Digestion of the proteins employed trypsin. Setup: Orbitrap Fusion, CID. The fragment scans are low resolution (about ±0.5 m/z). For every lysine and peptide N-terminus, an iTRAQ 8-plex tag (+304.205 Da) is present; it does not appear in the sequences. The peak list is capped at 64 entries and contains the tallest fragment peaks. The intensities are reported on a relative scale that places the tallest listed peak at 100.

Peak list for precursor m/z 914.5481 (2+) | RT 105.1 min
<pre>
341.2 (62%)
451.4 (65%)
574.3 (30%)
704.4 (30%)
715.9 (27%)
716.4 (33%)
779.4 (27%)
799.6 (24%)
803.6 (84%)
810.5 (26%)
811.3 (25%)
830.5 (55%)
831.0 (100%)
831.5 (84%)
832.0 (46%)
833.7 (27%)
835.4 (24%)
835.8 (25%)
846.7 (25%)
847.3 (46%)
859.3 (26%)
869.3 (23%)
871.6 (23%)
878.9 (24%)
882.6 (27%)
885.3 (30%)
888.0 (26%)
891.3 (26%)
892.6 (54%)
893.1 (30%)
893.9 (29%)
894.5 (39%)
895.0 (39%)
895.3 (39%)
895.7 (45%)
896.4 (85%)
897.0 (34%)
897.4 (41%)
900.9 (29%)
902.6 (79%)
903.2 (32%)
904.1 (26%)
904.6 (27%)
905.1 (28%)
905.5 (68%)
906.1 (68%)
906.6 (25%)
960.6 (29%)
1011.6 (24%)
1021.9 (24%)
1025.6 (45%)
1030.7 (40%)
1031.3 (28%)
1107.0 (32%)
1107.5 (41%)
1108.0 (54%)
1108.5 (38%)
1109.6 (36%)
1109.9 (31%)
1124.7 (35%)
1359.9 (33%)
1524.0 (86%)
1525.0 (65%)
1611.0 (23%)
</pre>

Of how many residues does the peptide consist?
Its length is 11 residues.

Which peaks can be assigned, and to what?
451.4 = y1; 574.3 = b3-NH3; 704.4 = b4; 803.6 = b5; 902.6 = b6; 905.5 = prec-H2O++; 1025.6 = y6; 1030.7 = b7; 1124.7 = y7; 1359.9 = b10-H2O

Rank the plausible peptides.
{"GQTLVVQFTVK": 0.98}